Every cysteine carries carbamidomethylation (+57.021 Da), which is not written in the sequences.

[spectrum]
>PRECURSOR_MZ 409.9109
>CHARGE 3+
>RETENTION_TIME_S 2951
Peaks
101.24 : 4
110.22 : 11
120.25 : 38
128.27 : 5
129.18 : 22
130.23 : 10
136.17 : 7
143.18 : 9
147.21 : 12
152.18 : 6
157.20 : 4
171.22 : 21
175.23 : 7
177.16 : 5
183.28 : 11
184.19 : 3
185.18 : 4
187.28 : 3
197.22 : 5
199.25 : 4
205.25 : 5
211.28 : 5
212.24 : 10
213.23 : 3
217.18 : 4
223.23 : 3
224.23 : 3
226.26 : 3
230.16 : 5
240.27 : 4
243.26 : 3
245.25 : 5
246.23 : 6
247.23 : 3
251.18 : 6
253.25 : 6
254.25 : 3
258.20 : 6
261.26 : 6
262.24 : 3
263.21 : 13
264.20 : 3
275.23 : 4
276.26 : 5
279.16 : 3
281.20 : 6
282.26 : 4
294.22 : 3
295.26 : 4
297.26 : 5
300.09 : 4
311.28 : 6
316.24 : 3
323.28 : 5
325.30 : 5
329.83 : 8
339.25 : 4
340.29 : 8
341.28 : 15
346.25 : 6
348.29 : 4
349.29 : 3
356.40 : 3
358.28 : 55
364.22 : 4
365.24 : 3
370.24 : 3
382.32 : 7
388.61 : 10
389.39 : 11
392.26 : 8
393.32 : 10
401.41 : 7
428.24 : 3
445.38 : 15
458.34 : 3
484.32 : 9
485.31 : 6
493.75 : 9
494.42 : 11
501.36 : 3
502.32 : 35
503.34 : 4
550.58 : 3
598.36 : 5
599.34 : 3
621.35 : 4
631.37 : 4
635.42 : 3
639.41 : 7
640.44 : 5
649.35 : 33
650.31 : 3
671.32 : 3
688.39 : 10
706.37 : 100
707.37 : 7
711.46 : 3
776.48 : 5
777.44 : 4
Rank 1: GALPLHHLIEK (confidence 50%); GALPLHHLLEK (confidence 50%)
Precursor neutral mass: 1226.711 Da
Peak identities (top candidate): {"110.22": "imm(H)", "129.18": "b2", "147.21": "y1", "276.26": "y2", "339.25": "b4", "388.61": "y6++", "389.39": "y3", "445.38": "y7++", "484.32": "y4-H2O", "493.75": "y8++", "502.32": "y4", "503.34": "y4 13C", "639.41": "y5", "776.48": "y6"}

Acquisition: Sample conditions: organism: Salmonella enterica serovar Typhimurium; material: cells; medium: M9CA medium with glucose. Digestion protease: trypsin. The experiment used Orbitrap Fusion Lumos as its mass spectrometer. Expect fragment mass errors of up to 0.5 m/z.